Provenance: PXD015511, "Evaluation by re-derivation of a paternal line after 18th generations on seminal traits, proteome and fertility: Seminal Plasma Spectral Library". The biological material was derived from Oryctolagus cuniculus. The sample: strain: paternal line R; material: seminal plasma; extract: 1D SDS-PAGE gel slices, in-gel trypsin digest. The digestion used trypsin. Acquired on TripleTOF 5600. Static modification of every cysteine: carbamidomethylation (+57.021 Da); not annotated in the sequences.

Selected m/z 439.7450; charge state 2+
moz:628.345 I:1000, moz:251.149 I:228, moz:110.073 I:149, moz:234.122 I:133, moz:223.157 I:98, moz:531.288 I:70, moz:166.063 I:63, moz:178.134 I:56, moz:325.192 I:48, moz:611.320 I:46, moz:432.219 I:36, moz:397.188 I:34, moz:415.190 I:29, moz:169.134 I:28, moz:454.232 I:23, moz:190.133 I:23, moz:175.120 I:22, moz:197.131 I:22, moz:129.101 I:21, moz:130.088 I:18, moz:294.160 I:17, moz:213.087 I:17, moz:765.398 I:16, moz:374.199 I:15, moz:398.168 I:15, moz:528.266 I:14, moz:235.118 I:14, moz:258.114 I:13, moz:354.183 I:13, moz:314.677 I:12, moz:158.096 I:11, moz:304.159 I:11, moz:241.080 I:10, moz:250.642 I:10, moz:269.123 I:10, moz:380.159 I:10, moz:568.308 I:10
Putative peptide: LHPVQER - 0.50; or IHPVQER - 0.50
Labelled peaks (first sequence):
mz,ion
110.073,immonium H
175.120,y1+
223.157,a2+
235.118,int HP
251.149,b2+
304.159,y2+
314.677,y5++
374.199,y6-H2O++
415.190,y3-NH3+
432.219,y3+
454.232,int PVQE
531.288,y4+
611.320,y5-NH3+
628.345,y5+
765.398,y6+